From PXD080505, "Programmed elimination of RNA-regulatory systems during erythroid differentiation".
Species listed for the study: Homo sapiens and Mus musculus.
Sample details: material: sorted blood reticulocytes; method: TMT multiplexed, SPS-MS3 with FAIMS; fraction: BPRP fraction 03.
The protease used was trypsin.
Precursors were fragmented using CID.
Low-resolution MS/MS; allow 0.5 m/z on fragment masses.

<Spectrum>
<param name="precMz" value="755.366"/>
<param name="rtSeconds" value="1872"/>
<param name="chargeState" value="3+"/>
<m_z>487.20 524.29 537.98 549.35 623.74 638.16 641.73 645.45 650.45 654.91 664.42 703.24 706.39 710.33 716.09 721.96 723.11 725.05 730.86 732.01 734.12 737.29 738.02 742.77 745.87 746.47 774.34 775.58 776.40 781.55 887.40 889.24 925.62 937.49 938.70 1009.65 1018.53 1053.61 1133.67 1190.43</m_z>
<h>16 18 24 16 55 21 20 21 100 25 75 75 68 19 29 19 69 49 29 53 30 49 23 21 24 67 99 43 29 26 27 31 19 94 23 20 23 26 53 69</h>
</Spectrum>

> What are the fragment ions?
487.20	y5
703.24	y7
774.34	y8
937.49	y9
537.98	y10++
623.74	y12++
1018.53	b7
1133.67	b8
1190.43	b9
664.42	b10++
745.87	b11++
781.55	b12++
645.45	b4 or y18+++
889.24	b14++ or b6

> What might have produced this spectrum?
(tmt)-TGQEMIEDGHYASEAVAAR, 99%

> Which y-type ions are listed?
y5, y7, y8, y9, y10 and y12.

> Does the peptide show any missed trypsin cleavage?
Count: 0.

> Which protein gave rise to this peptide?
Spectrin alpha chain, erythrocytic 1 (Spta1, P08032, Mus musculus), residues 641 to 659.

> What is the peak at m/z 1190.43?
The peak at m/z 1190.43 is the ion b9, which here means the first 9 residues (TGQEMIEDG), charge 1+.